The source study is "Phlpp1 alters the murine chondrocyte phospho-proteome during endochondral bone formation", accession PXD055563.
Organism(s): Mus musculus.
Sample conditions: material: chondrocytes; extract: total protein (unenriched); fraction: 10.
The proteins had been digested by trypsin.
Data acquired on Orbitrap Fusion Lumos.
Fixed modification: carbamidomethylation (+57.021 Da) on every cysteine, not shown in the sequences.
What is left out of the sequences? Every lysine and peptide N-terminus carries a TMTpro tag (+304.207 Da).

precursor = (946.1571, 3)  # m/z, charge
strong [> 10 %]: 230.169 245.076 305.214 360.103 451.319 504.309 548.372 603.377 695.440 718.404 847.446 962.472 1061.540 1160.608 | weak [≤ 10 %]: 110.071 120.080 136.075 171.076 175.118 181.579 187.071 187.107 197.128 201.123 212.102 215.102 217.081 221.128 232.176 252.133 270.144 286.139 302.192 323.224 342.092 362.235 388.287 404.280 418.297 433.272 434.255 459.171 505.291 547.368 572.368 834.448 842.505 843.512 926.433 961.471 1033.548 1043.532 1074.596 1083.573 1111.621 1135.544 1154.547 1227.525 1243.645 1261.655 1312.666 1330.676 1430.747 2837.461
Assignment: GAAVDEDVVTSVADEMTFFPK
Match probability: 99%
Mods: only the fixed ones | Bond coverage: 15 of 20 | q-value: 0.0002 | Protein match: Torsin-1B (Tor1b, Q9ER41) | Position in protein: 296-316 | Species: Mus musculus
Ions assigned:
- 120.080: imm. F
- 187.071: int AD
- 187.107: int SV
- 201.123: int VT
- 215.102: int VD
- 217.081: int DE-28
- 245.076: int DE
- 286.139: int AVD
- 305.214: cleaved tag
- 342.092: int DED-18
- 360.103: int DED
- 362.235: b1
- 433.272: b2
- 451.319: y1
- 459.171: int VDED
- 504.309: b3
- 548.372: y2
- 603.377: b4
- 695.440: y3
- 718.404: b5
- 842.505: y4
- 847.446: b6
- 962.472: b7
- 1033.548: a8
- 1043.532: b8-18
- 1061.540: b8
- 1074.596: y6
- 1160.608: b9
- 1243.645: b10-18
- 1261.655: b10
- 1330.676: b11-18